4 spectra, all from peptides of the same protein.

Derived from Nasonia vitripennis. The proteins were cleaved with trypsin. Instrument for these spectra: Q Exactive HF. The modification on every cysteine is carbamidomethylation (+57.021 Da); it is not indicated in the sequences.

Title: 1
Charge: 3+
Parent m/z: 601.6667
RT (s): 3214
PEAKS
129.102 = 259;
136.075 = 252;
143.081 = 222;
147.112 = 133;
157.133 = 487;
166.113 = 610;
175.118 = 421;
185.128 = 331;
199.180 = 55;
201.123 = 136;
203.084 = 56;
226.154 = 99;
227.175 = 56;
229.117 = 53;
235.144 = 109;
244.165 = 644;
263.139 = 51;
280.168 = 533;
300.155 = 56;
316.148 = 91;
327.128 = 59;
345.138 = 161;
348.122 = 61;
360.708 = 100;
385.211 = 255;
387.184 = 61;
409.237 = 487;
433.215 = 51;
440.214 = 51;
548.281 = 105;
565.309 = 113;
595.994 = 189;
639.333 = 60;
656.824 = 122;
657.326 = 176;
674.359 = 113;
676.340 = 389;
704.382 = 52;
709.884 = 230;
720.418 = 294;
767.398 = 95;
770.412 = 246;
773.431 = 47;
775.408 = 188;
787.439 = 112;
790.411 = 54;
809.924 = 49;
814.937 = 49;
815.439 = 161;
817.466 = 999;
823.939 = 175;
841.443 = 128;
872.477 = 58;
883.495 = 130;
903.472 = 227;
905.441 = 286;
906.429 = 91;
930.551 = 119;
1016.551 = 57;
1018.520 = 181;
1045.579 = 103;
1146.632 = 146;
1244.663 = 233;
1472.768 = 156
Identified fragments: 136.075: immonium Y, 166.113: y2^2, 175.118: y1, 199.180: int(IL-28), 201.123: int(LD-28), 227.175: int(IL), 229.117: int(LD), 280.168: y4^2, 548.281: b4, 595.994: precursor-17^3, 657.326: y5-17, 674.359: y5, 676.340: b5, 709.884: y11^2, 767.398: y12^2, 770.412: y6-17, 775.408: b6, 787.439: y6, 814.937: b13^2, 815.439: y13-17^2, 823.939: y13^2, 883.495: y7-17, 903.472: b7, 1016.551: b8, 1244.663: b10, 1472.768: b12
Ranked matches:
  RLDYQVQILDVERR | 99%
Likely co-fragmented peptide: AASDIAMTDLPPTHPIR, 3+, precursor 602.64. Ions: 143.081: b2, 345.138: b4, 817.466: y7, 930.551: y8, 1045.579: y9

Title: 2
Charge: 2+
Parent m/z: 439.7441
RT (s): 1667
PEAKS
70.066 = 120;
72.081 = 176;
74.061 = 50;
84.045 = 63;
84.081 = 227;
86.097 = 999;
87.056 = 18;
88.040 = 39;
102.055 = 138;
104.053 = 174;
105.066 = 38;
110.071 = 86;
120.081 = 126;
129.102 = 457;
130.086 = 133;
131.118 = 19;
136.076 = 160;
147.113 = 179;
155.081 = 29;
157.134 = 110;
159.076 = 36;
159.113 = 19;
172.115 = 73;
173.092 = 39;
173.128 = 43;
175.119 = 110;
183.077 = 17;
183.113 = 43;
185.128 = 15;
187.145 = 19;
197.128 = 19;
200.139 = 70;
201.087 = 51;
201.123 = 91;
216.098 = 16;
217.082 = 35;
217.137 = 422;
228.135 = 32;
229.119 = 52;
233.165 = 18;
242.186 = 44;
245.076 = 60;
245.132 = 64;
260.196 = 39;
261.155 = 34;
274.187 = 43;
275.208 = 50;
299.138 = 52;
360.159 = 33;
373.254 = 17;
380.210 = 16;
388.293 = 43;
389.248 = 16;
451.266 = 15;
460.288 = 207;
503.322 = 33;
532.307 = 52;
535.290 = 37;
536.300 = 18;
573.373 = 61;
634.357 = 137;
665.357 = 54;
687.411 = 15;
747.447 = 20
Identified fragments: 84.081: immonium K-17, 86.097: immonium L/I, 88.040: immonium D, 104.053: immonium M, 129.102: y1-18, 130.086: y1-17, 147.113: y1, 217.137: a2, 245.132: b2, 275.208: y2, 360.159: int(IMD), 388.293: y3, 503.322: y4, 634.357: y5, 747.447: y6
Ranked matches:
  MIMDIKK | 99%
Likely co-fragmented peptide: LDEAEANALKGGK, 3+, precursor 439.23. Ions: 229.119: b2, 261.155: y3, 389.248: y4, 573.373: y6, 687.411: y7

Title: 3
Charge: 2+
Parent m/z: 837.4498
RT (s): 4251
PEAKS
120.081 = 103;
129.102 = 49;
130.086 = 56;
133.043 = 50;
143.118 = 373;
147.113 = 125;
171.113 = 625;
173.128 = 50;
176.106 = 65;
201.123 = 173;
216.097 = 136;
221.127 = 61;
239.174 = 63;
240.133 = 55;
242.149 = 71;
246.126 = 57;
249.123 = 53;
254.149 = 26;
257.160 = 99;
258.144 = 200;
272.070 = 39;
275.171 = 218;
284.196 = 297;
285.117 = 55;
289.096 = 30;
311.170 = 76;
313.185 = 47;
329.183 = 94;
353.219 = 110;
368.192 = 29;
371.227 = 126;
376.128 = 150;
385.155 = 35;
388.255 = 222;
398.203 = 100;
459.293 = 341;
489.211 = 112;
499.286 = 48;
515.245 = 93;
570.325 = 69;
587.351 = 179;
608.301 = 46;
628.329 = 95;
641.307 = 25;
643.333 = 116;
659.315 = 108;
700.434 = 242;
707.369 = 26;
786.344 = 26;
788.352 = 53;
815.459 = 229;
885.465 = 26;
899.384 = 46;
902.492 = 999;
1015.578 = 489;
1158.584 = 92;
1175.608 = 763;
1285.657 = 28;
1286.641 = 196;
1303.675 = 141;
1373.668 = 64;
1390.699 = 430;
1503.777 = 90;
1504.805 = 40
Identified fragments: 129.102: y1-18, 130.086: y1-17, 133.043: immonium C(cam), 143.118: a2, 147.113: y1, 171.113: b2, 173.128: int(LS-28), 201.123: int(LS), 216.097: int(SQ), 242.149: int(LQ), 257.160: y2-18, 258.144: y2-17, 275.171: y2, 284.196: b3, 289.096: int(QC), 311.170: int(LSQ-18), 313.185: int(LQA), 329.183: int(LSQ), 353.219: b4-18, 371.227: b4, 376.128: int(SQC), 388.255: y3, 459.293: y4, 489.211: int(LSQC), 499.286: b5, 570.325: y5-17, 587.351: y5, 641.307: b6-18, 643.333: y11-18^2, 659.315: b6, 700.434: y6, 815.459: y7, 885.465: y8-17, 902.492: y8, 1015.578: y9, 1158.584: y10-17, 1175.608: y10, 1285.657: y11-18, 1286.641: b12, 1303.675: y11, 1373.668: y12-17, 1390.699: y12, 1503.777: y13
Ranked matches:
  AVLSQCISDLQALQK | 99%

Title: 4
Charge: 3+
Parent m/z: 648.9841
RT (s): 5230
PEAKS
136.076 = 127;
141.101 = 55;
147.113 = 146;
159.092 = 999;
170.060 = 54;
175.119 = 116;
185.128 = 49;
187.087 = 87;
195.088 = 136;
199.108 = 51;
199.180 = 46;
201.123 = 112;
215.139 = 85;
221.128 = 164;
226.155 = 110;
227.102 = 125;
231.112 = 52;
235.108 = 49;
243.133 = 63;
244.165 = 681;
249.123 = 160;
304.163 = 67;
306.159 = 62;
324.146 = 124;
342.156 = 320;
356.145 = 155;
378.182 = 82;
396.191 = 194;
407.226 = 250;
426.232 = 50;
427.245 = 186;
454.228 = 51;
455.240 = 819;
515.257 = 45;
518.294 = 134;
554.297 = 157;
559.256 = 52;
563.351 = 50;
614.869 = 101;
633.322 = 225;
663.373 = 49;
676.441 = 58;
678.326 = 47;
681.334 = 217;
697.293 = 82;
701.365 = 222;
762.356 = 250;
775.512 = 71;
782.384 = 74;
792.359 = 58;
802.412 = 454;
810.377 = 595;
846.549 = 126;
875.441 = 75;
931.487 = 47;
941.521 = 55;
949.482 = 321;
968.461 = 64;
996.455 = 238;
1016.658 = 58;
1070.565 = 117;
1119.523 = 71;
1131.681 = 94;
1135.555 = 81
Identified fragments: 136.076: immonium Y, 147.113: y1, 159.092: immonium W, 195.088: b2, 199.108: int(PE-28), 221.128: int(FT-28), 226.155: y2-18, 227.102: int(PE), 231.112: int(FT-18), 244.165: y2, 249.123: int(FT), 324.146: b3-18, 342.156: b3, 356.145: int(PEE), 378.182: int(FTF-18), 396.191: int(FTF), 407.226: y3, 427.245: a4, 455.240: b4, 554.297: y4, 559.256: int(TFFY), 681.334: b6, 701.365: y5, 782.384: a7, 792.359: b7-18, 802.412: y6, 810.377: b7, 949.482: y7, 968.461: a8, 996.455: b8, 1135.555: y8
Ranked matches:
  HGFIPEEWFTFFYPK | 99%

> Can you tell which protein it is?
ATP synthase subunit b (100124008, A0A7M6UW33).

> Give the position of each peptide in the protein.
HGFIPEEWFTFFYPK (45-59), MIMDIKK (154-160), RLDYQVQILDVERR (185-198), AVLSQCISDLQALQK (223-237).

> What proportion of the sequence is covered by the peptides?
A total of 51 of 238 residues (21%).